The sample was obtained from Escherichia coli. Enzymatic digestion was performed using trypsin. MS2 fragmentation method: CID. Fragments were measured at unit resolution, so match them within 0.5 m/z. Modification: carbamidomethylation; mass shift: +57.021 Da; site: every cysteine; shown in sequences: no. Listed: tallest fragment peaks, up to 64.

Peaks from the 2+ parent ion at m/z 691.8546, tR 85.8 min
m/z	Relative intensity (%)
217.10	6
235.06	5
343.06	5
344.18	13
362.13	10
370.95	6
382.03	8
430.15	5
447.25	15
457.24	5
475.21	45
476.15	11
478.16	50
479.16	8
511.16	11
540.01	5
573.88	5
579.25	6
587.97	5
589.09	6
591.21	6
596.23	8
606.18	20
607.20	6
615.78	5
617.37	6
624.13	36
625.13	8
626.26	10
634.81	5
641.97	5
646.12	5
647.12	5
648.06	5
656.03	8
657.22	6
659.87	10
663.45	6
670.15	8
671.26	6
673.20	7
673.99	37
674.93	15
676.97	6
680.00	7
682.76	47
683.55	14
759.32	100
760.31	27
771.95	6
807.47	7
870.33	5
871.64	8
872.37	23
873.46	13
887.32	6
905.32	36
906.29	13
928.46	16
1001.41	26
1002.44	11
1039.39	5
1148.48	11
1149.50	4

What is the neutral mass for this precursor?
1381.695 Da [(m/z − 1.00728) × 2].

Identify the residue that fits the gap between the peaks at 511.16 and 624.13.
Gap: 112.97 | Match: leucine or isoleucine (L/I) | Residue mass: 113.08

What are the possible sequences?
M(+15.99)SFELPALPYAK, 99%

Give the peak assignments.
- 217.10: b2-H2O
- 235.06: b2
- 382.03: b3
- 478.16: y4
- 479.16: y4+i
- 511.16: b4
- 591.21: y5
- 596.23: a5
- 606.18: b5-H2O
- 607.20: b5-H2O+i
- 624.13: b5
- 625.13: b5+i
- 682.76: precursor-H2O^2
- 759.32: y7
- 760.31: y7+i
- 872.37: y8
- 873.46: y8+i
- 887.32: b8-H2O
- 905.32: b8
- 906.29: b8+i
- 1001.41: y9
- 1148.48: y10
- 1149.50: y10+i

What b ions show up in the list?
b2, b3, b4, b5 and b8.

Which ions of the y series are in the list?
y4, y5, y7, y8, y9 and y10.